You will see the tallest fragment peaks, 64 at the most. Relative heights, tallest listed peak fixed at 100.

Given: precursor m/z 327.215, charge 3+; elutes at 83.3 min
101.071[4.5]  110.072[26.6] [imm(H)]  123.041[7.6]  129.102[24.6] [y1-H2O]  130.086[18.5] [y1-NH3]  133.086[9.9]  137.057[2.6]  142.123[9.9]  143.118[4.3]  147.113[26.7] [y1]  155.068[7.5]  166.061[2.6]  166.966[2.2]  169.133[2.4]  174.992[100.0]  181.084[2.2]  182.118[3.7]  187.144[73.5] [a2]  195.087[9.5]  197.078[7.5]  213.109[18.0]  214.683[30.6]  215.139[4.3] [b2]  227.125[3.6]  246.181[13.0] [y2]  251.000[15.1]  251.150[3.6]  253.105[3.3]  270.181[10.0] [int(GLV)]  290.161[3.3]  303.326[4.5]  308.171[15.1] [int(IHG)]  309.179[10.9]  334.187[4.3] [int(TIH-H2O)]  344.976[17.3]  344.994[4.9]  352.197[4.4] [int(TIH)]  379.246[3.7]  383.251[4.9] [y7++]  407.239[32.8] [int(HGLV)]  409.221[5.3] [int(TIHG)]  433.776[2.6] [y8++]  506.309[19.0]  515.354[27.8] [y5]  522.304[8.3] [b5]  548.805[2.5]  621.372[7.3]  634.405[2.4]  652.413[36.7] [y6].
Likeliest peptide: LTIHGLVVK (confident, 99%)
Chemical formula: C46H82N12O11; Calculated monoisotopic mass: 978.6226 Da; Intensity explained: 51%; Bond coverage: 7 of 8; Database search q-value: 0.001; Precursor neutral mass: 978.623 Da

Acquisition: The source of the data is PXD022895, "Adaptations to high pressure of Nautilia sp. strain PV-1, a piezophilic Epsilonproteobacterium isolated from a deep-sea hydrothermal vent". The sample was sourced from Nautilia sp. PV-1. Cells lysed in Laemmli buffer with sonication and urea, SDS-PAGE gel bands trypsin-digested, peptides desalted on a precolumn and separated on a 75 µm nano column; label-free spectral counting on Q Exactive HF with nanoelectrospray. Peptides were generated by digestion with trypsin. Recorded on Q Exactive HF.